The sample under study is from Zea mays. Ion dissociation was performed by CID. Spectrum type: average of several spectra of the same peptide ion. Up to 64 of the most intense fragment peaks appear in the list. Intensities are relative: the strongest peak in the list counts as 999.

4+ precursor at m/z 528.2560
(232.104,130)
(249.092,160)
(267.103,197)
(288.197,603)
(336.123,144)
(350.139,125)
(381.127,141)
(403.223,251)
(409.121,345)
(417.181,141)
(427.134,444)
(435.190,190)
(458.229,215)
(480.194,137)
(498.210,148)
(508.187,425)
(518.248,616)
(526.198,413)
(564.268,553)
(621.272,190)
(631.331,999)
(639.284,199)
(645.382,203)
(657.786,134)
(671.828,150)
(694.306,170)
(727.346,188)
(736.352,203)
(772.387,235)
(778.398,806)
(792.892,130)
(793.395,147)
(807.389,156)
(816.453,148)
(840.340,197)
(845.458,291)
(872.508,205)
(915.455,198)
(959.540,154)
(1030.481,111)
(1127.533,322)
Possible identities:
  EHC(cam)VIESKPDHFLDDLR (99%)
Elemental formula: C91H140N26O30S; Monoisotopic mass: 2108.9949 Da
Annotated peaks: [(631.331, "y5"), (778.398, "y6"), (518.248, "y4"), (288.197, "y2"), (564.268, "y9(2+)"), (427.134, "b3"), (508.187, "b4-18"), (526.198, "b4"), (409.121, "b3-18"), (1127.533, "y9"), (403.223, "y3"), (458.229, "y7(2+)"), (736.352, "y12(2+)"), (639.284, "b5"), (915.455, "y7"), (267.103, "b2"), (621.272, "b5-18"), (727.346, "y12-18(2+)"), (249.092, "b2-18"), (671.828, "y11(2+)"), (498.210, "a4"), (793.395, "y13(2+) iso1"), (657.786, "b11-18(2+)"), (792.892, "y13(2+)"), (350.139, "internal PDH"), (1030.481, "y8")]